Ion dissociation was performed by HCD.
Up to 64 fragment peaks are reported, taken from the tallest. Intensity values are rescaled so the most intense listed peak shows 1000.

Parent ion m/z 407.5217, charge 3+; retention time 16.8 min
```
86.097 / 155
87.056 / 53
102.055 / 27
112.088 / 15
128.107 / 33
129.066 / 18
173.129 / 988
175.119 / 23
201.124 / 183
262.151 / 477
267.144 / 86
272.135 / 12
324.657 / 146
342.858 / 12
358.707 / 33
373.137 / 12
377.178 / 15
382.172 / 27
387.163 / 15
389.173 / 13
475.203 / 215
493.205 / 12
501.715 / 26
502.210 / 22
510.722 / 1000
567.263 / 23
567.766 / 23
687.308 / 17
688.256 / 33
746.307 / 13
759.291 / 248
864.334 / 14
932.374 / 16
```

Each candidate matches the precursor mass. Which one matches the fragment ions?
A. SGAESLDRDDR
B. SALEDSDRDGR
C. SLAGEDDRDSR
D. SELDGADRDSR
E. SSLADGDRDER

Answer: C

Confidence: 99%
Explained peaks: y(1) = 175.119, y(2) = 262.151, y(3) = 377.178, y(4)^2 = 267.144, y(5)^2 = 324.657, y(6)^2 = 382.172, y(8)^2 = 475.203, y(9)^2 = 510.722, y(10)^2 = 567.263, b(2) = 201.124, y(6)-NH3 = 746.307, y(8)-NH3 = 932.374, y(9)-H2O^2 = 501.715, y(9)-NH3^2 = 502.210, a(2) = 173.129, internal AG = 129.066, internal DR = 272.135, internal AGED = 373.137, internal DDR = 387.163, immonium L/I = 86.097, immonium E = 102.055, immonium R-NH3 = 112.088, y(10)^2 isotope = 567.766